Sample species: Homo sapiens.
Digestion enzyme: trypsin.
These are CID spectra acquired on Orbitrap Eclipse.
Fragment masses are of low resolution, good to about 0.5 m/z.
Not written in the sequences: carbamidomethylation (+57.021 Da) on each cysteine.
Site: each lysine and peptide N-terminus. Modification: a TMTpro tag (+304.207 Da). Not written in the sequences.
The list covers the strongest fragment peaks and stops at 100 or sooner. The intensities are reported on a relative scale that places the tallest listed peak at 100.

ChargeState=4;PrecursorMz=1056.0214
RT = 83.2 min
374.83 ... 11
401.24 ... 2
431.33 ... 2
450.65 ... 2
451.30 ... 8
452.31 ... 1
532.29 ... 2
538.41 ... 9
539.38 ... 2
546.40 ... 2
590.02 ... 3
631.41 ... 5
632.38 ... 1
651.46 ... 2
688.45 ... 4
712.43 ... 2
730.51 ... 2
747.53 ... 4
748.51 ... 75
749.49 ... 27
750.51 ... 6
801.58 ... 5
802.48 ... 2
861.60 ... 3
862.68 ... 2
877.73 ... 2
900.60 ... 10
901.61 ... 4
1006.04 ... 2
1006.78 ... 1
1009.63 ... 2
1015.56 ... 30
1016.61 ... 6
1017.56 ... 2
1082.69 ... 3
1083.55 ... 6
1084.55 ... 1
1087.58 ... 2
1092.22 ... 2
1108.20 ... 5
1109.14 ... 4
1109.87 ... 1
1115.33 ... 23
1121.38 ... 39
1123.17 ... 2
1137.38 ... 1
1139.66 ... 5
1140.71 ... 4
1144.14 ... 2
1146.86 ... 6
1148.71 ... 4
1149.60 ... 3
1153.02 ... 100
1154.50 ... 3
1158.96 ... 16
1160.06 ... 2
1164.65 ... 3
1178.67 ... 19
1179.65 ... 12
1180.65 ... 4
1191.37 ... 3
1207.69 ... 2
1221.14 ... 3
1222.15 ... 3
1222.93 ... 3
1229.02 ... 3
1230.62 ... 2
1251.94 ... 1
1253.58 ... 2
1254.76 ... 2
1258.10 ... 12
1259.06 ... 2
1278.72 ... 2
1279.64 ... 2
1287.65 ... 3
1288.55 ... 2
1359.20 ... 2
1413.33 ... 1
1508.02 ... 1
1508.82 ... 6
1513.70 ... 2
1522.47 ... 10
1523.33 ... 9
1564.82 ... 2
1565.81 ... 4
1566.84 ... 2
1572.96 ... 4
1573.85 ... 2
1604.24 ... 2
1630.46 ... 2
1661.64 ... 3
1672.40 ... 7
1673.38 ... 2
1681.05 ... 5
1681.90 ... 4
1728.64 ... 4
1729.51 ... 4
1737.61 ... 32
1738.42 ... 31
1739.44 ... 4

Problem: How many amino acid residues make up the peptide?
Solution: 30 amino acid residues.

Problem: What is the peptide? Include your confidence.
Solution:
1. GGLVGLVDYPDDDEDDDEDEDKEDTLPLSK (confident)

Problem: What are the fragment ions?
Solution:
| m/z | ion |
|---|---|
| 374.83 | y4++ |
| 451.30 | y1 |
| 452.31 | y1 M+1 |
| 538.41 | y2 |
| 631.41 | b4 |
| 632.38 | b4 M+1 |
| 651.46 | y3 |
| 688.45 | b5 |
| 748.51 | y4 |
| 749.49 | y4 M+1 |
| 801.58 | b6 |
| 802.48 | b6 M+1 |
| 861.60 | y5 |
| 862.68 | y5 M+1 |
| 900.60 | b7 |
| 901.61 | b7 M+1 |
| 1015.56 | b8 |
| 1016.61 | b8 M+1 |
| 1121.38 | y14++ |
| 1178.67 | b9 |
| 1179.65 | b9 M+1 |
| 1522.47 | y21++ |
| 1572.96 | b23++ |
| 1737.61 | b26++ |

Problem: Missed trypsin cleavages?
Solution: The chain stayed uncut after K22, which makes 1.